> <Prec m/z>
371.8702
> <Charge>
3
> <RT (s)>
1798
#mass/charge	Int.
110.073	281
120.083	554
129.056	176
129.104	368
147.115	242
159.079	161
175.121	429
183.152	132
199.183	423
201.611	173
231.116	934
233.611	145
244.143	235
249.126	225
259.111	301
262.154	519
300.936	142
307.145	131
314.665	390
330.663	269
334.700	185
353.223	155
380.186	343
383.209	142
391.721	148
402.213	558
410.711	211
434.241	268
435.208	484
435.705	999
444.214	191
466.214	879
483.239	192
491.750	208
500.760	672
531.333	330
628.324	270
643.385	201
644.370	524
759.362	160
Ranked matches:
- LLQMH[Carbamidomethyl]ATSR [probable]
Matched intensity: 44%
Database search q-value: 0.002
Observed mass: 1112.589 Da
Stretches of unproven order: A6-T7
Fragment assignments: {"435.705": "y(7)-NH3++", "500.760": "y(8)++", "262.154": "y(2)+", "435.208": "y(7)-H2O++", "175.121": "y(1)+", "199.183": "a(2)+", "314.665": "y(5)++", "380.186": "y(6)++", "110.073": "H immonium", "628.324": "y(5)+", "434.241": "y(4)+", "244.143": "y(2)-H2O+", "491.750": "y(8)-H2O++", "444.214": "y(7)++", "759.362": "y(6)+"}

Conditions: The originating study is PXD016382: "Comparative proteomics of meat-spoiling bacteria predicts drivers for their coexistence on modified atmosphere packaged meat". Experimental condition: material: bacterial cells; medium: meat simulation medium; time: exponential growth phase. Protease: trypsin. Recorded with HCD fragmentation (instrument: Q Exactive HF-X).